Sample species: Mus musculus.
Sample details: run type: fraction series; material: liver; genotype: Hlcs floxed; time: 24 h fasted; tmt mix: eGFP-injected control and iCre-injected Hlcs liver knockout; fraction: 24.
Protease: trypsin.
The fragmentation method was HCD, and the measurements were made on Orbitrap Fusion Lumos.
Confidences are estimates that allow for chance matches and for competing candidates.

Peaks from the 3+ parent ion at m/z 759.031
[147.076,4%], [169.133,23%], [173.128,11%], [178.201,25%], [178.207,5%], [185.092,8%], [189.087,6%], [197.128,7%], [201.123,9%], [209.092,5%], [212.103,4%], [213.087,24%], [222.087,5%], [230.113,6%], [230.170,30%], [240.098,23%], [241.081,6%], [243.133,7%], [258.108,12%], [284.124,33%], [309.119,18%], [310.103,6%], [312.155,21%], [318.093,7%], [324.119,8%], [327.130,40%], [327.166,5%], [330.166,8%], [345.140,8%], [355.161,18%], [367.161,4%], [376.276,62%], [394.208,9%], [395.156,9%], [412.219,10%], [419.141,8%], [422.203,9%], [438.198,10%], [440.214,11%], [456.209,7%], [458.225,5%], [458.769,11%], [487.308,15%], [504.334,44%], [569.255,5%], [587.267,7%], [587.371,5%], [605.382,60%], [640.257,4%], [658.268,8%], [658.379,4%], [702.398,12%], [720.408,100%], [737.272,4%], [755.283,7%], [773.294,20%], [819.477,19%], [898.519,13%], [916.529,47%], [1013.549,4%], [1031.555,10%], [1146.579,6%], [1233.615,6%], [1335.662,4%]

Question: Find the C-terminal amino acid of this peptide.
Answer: K (lysine).

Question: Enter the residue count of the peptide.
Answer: It contains 19 residues.

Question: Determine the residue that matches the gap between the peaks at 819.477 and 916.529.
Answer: The separation is 97.052, consistent with proline (P) at residue mass 97.053.

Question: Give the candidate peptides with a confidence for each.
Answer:
1) EQSLEPDAATSDDPVDTQK[+229.1629]	99%

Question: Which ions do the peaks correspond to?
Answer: 169.13 is internal PV-CO; 173.13 is internal SL-CO; 185.09 is internal PD-CO; 189.09 is internal TS; 197.13 is internal PV; 201.12 is internal SL; 213.09 is internal PD; 230.11 is a(2); 230.17 is intact tag; 240.10 is b(2)-H2O; 241.08 is b(2)-NH3; 243.13 is internal LE; 258.11 is b(2); 284.12 is internal PDA; 312.16 is internal DPV; 318.09 is internal SDD; 327.13 is b(3)-H2O; 330.17 is internal SLE; 345.14 is b(3); 355.16 is internal PDAA; 376.28 is y(1); 419.14 is internal TSDD; 440.21 is b(4)-H2O; 456.21 is internal PDAAT; 458.23 is b(4); 458.77 is y(6)(2+); 487.31 is y(2)-NH3; 504.33 is y(2); 569.26 is b(5)-H2O; 587.27 is b(5); 587.37 is y(3)-H2O; 605.38 is y(3); 702.40 is y(4)-H2O; 720.41 is y(4); 819.48 is y(5); 898.52 is y(6)-H2O; 916.53 is y(6); 1013.55 is y(7)-H2O; 1031.56 is y(7); 1146.58 is y(8); 1233.62 is y(9)

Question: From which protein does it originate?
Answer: Rab-interacting lysosomal protein (Rilp, Q5ND29), residues 191 to 209.

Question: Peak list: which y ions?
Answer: y1, y2, y3, y4, y5, y6, y7, y8 and y9.

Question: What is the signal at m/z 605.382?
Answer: m/z 605.382 is labelled y(3), which refers to the last 3 residues (TQK), charge 1+.